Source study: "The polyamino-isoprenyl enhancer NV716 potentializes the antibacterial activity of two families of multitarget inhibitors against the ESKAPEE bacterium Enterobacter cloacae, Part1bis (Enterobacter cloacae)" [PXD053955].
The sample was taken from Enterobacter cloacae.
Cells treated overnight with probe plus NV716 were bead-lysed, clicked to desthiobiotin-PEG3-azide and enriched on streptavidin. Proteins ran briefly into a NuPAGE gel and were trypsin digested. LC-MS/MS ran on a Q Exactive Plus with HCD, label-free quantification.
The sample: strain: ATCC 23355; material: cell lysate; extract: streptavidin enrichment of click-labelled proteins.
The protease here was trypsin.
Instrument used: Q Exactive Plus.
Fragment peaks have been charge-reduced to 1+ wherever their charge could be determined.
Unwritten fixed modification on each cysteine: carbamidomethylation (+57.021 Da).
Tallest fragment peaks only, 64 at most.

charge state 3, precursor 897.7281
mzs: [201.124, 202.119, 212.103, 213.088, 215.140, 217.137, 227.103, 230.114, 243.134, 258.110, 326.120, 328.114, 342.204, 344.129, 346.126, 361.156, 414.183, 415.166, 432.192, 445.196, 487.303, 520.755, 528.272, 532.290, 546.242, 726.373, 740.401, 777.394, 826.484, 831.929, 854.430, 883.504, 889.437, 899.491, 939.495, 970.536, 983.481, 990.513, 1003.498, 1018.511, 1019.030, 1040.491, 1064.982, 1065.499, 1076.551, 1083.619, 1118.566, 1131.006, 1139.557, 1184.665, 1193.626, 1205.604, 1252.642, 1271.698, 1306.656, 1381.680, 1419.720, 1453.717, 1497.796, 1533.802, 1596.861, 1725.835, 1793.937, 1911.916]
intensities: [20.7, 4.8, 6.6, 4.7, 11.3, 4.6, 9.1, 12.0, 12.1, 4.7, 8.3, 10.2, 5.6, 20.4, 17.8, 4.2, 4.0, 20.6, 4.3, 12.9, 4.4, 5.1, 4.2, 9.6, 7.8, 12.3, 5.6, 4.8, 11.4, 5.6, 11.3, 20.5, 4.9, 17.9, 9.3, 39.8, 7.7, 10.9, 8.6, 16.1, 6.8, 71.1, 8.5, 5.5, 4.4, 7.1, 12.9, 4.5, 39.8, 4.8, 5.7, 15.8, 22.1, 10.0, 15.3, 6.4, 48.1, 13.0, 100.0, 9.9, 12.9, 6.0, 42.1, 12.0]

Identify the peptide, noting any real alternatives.
QTMAMGCWSEQELVGEQGHWQAK [firm]

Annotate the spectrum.
  201.124 y2-NH3
  202.119 a2
  212.103 b2-H2O
  213.088 b2-NH3
  230.114 b2
  342.204 ELV internal
  344.129 b3-NH3
  361.156 b3
  414.183 b4-H2O
  415.166 b4-NH3
  432.192 b4
  520.755 y9++
  532.290 y4
  726.373 y6
  854.430 y7
  983.481 y8
  1040.491 y9
  1064.982 y18++
  1139.557 y10
  1252.642 y11
  1381.680 y12
  1725.835 y15
  1911.916 y16